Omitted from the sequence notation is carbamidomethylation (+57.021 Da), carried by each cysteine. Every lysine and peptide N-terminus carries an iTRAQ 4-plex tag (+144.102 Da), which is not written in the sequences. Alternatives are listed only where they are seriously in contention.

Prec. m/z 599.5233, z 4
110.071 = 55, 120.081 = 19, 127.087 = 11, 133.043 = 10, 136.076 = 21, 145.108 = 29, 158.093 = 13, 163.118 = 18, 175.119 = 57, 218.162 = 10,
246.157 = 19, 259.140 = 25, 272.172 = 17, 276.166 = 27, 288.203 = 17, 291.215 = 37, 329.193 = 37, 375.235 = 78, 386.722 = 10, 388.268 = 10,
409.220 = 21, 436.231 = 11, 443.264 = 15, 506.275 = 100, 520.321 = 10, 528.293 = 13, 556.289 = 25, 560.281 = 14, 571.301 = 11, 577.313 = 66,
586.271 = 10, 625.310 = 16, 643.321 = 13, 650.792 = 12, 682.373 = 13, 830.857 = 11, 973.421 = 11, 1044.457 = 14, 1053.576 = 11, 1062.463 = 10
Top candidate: TYFSCTSAHTSTGDGTAMVTR
ID confidence: 0.99
Could also be: n/a
PTMs: only the fixed ones
Formula: C96[13C]3H155N28[15N]O36S2
Calculated monoisotopic mass: 2394.0702 Da
Cleavages seen: 12 of 20
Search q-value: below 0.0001
Protein's organism: Mus musculus
Order not fixed by the main ion series: C5-A8, H9-T10, S11-D14, G15-T16
Peaks accounted for:
y1 175.12
y2 276.17
y3 375.24
y4 506.28
y5 577.31
b1 246.16
b2 409.22
b3 556.29
b4 643.32
b8 1062.46
b10++ 650.79
b14++ 830.86
y1-NH3 158.09
y2-NH3 259.14
y5-NH3 560.28
b4-H2O 625.31
b7-H2O 973.42
b8-H2O 1044.46
a1 218.16
a3 528.29
imm(H) 110.07
imm(F) 120.08
imm(C(cam)) 133.04
imm(Y) 136.08
whole tag 145.11

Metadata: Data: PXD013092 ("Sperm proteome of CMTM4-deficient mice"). Species of origin: Mus musculus. Sample details: material: sperm; itraq mix: Cmtm4 knockout and wild type. The protease here was trypsin. Mass spectrometer: Q Exactive.